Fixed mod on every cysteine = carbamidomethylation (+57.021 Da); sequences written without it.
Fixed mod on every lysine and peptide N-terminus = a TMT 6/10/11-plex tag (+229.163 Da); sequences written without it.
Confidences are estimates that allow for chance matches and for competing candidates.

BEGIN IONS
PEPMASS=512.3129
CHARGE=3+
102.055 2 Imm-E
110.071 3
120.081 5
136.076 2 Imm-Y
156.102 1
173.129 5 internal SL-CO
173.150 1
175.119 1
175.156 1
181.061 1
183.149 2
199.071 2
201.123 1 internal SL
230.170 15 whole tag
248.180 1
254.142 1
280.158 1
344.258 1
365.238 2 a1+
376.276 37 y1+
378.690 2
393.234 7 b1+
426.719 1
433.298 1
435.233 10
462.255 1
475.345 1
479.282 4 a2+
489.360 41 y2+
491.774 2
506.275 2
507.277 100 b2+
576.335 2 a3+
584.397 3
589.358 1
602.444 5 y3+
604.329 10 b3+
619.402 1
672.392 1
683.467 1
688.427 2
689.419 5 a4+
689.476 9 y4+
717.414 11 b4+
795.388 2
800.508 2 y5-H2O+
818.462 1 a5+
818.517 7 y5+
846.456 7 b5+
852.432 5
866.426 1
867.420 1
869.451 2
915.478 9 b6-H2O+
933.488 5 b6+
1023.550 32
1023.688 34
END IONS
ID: YNPLESLIK
Confidence in the match: secure, 99%
Molecular formula: C66[13C]8H121N13[15N]2O19; Calculated monoisotopic mass: 1533.9172 Da; Error: -0.2 ppm; Share of listed intensity explained: 70%; Backbone bonds with an ion: 8 of 8; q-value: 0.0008; From protein: Gastrokine-2 (GKN2, Q86XP6); Location: 120-128; Species: Homo sapiens

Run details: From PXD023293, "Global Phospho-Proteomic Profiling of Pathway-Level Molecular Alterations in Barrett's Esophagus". Organism(s): Homo sapiens. Sample details: material: esophageal biopsy; multiplexed: Barrett's esophagus, paired adjacent normal and non-Barrett's control biopsies. Enzyme: trypsin. For these measurements the instrument was Q Exactive HF-X. Where isotope peaks gave a fragment's charge, it was converted to its singly charged m/z.